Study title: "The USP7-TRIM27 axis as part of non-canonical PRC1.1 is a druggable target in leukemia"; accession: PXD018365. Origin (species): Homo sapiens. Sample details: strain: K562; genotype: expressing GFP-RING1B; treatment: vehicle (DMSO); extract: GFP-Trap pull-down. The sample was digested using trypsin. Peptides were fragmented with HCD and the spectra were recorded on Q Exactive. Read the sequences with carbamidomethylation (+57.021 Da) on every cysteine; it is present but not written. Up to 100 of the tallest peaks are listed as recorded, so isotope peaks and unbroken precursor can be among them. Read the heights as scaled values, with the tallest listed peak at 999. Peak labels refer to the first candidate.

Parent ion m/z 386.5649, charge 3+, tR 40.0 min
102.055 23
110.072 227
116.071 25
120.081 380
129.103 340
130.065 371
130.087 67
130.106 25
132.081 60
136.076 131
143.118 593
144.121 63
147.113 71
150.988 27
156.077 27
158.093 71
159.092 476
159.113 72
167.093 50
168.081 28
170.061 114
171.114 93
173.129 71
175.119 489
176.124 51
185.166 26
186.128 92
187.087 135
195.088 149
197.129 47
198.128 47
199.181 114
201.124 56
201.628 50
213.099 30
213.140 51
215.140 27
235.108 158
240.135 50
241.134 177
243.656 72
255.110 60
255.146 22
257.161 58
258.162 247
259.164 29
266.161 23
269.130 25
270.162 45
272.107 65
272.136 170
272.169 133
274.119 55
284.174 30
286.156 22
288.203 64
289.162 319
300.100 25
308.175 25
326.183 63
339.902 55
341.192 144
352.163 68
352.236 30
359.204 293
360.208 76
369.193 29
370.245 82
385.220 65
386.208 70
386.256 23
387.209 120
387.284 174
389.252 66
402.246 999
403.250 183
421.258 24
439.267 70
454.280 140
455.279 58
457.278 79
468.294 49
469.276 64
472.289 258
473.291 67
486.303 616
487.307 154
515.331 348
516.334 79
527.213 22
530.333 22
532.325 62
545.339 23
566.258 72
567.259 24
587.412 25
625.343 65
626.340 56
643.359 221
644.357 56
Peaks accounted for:
175.119  y1 +R
289.162  y2 +N
402.246  y3 +I
515.331  y4 +L
257.161  b2 +KQ
370.245  b3 +L
457.278  b4 +S
643.359  b5 +W
158.093  y1-NH3
272.136  y2-NH3
240.135  b2-NH3
120.081  b2-H2O 2+
352.236  b3-H2O
439.267  b4-H2O
625.343  b5-H2O
159.092  immonium W
176.124  y1 13C
403.250  y3 13C
516.334  y4 13C
644.357  b5 13C
Sequences that fit:
1. KQLSWLINR (secure)
Mods: none | Chemical formula: C53H88N16O13 | Matched intensity: 36% | Species: Homo sapiens | Order not shown by the fragments: K1-Q2